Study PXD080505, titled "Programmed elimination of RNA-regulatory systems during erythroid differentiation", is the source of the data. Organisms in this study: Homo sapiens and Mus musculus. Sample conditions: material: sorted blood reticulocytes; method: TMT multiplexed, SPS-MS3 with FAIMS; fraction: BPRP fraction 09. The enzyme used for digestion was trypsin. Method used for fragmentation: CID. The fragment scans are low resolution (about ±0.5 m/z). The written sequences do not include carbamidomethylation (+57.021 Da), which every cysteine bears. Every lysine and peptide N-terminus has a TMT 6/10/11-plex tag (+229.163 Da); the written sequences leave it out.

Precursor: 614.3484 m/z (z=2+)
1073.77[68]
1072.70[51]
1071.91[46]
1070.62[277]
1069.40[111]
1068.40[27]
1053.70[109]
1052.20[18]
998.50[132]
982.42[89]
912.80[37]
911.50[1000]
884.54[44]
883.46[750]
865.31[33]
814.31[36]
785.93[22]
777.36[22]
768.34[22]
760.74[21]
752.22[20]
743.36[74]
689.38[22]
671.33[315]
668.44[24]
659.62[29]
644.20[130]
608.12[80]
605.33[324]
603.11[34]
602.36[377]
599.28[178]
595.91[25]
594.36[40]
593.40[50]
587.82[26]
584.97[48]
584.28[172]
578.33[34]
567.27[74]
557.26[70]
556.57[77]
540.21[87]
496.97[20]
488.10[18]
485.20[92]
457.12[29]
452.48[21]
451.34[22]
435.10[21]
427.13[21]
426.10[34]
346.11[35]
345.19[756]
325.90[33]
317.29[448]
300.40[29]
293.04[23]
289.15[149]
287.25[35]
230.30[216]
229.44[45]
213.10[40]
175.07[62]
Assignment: SPAVSPDVAR
ID confidence: 99%
Next best: none
Modified residues: only the fixed ones | Formula: C50[13C]4H91N14[15N]O17 | Mass error: +0.0 ppm | Explained intensity: 64% | Bonds covered: 9 of 9 | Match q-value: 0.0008 | Source protein: Sphingosine-1-phosphate transporter MFSD2B (Mfsd2b, Q3T9M1) | Residues: 210-219 | Residues whose order the peaks leave open: none
Peak annotations: y9 911.50, y3 345.19, b7 883.46, b1 317.29, p-18^2 605.33, b5 671.33, b4 584.28, a1 289.15, y6 644.20, b9 1053.70, b3 485.20, b8 982.42, y5-17 540.21, y7 743.36, y5 557.26, y1 175.07, b7 iso1 884.54, y8 814.31, b6 768.34